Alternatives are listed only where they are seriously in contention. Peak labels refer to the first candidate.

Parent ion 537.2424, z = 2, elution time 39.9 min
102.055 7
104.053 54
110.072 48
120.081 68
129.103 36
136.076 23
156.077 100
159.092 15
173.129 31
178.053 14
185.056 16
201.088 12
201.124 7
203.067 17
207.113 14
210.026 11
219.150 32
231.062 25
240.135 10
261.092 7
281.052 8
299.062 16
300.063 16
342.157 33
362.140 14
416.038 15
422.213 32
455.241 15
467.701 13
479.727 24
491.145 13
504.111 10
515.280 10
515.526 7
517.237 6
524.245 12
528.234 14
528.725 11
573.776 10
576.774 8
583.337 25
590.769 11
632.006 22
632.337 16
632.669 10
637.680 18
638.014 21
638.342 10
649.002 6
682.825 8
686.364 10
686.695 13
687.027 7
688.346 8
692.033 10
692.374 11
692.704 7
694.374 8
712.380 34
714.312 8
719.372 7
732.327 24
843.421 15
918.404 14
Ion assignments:
mz,ion
156.077,y1 +H
342.157,y2 +W
455.241,y3 +I
583.337,y4 +K
712.380,y5 +E
843.421,y6 +M
422.213,y6++
479.727,y7++ +D
231.062,b2 +DD
491.145,b4 +ME
732.327,b6 +KI
918.404,b7 +W
694.374,y5-H2O
714.312,b6-H2O
203.067,a2
528.234,parent-H2O++
528.725,parent-NH3++
261.092,int. ME
102.055,imm E
104.053,imm M
110.072,imm H
159.092,imm W
Peptide matches: {"DDMEKIWH": "99%"}
Elemental formula: C47H68N12O15S
Calculated monoisotopic mass: 1072.4648 Da
Share of listed intensity explained: 47%
Backbone bonds with an ion: 7 of 7
Precursor neutral mass: 1072.470 Da
Order taken from the database: none

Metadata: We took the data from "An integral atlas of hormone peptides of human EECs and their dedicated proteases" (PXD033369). Sample species: Homo sapiens. Lysates: urea lysis, methanol/chloroform peptide extraction; supernatants acidified. Reduction/alkylation, Oasis HLB SPE. Nano-LC C18 (Poroshell 50 cm), 95 min gradient, Orbitrap Exploris 480 DDA, stepped HCD. Recorded for this sample: genotype: wild type. The peptides were not produced by a protease digestion step. The peptides were measured on Orbitrap Exploris 480.